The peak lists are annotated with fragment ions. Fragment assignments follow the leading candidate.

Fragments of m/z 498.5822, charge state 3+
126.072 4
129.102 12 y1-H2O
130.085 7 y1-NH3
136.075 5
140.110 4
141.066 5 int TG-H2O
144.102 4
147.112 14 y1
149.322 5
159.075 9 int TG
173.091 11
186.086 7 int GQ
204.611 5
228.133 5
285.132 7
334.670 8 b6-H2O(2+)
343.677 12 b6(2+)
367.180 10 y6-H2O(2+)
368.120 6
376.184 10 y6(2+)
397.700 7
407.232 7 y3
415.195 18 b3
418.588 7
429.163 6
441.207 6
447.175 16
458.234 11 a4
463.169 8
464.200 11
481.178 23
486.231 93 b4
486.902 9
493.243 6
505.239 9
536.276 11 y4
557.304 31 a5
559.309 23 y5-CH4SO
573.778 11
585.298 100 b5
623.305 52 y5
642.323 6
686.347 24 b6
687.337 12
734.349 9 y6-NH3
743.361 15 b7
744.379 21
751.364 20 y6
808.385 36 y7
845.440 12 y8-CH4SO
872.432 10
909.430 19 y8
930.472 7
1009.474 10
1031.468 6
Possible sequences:
1. REEAVTGQSEM[Oxidation]LK (good)
Modified residues: oxidation on M11
Monoisotopic mass: 1492.7192 Da
Bond coverage: 9 of 12
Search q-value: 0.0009
Precursor neutral mass: 1492.725 Da

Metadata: The enzyme used for digestion was trypsin. Spectra were recorded on LTQ Orbitrap Elite using HCD fragmentation.